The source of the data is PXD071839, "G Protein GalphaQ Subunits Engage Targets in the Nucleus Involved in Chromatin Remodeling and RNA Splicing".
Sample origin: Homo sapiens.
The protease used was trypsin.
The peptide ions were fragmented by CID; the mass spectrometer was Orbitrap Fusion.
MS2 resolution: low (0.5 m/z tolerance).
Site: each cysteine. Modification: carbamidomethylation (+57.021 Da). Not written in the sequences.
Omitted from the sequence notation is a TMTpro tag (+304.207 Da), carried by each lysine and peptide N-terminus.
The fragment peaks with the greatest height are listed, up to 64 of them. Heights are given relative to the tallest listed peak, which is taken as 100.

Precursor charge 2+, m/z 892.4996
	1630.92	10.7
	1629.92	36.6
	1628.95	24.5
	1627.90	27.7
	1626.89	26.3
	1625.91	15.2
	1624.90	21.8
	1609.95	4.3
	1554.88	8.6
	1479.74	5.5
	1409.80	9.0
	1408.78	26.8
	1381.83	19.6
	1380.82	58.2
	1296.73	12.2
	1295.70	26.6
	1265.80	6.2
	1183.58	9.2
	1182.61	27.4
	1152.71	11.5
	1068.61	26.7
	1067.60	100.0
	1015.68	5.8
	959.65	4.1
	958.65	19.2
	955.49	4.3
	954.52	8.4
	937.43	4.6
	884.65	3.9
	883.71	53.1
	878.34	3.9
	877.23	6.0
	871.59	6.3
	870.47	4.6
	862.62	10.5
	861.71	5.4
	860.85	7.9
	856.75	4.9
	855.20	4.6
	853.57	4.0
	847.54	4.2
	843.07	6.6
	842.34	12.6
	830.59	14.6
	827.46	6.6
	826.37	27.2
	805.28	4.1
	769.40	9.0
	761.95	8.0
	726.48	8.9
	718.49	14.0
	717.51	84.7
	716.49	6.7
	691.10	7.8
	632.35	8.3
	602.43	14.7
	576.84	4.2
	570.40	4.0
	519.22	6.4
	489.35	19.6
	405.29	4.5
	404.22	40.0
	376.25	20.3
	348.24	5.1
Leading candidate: ALLDLQGHLDAASR
P(correct): 0.99
Competing matches: -
Mods: only the fixed ones
Formula: C71[13C]7H131N21[15N]2O24
Calculated mass: 1782.9913 Da
Bonds covered: 13 of 13
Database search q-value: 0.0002
Protein match: Rab11 family-interacting protein 5 (RAB11FIP5, Q9BXF6)
Taxon: Homo sapiens
Stretches of unproven order: none
Assignments:
ion	m/z
a1	348.24
b1	376.25
y4	404.22
y4 isotope	405.29
b2	489.35
y5	519.22
b8++	576.84
b3	602.43
y6	632.35
b10++	691.10
b4	717.51
b4 isotope	718.49
b11++	726.48
b12++	761.95
y7	769.40
y8	826.37
y8 isotope	827.46
b5	830.59
p-H2O++	883.71
y9-NH3	937.43
y9	954.52
y9 isotope	955.49
b6	958.65
b6 isotope	959.65
b7	1015.68
y10	1067.60
y10 isotope	1068.61
b8	1152.71
y11	1182.61
y11 isotope	1183.58
b9	1265.80
y12	1295.70
y12 isotope	1296.73
b10	1380.82
b10 isotope	1381.83
y13	1408.78
y13 isotope	1409.80
b13	1609.95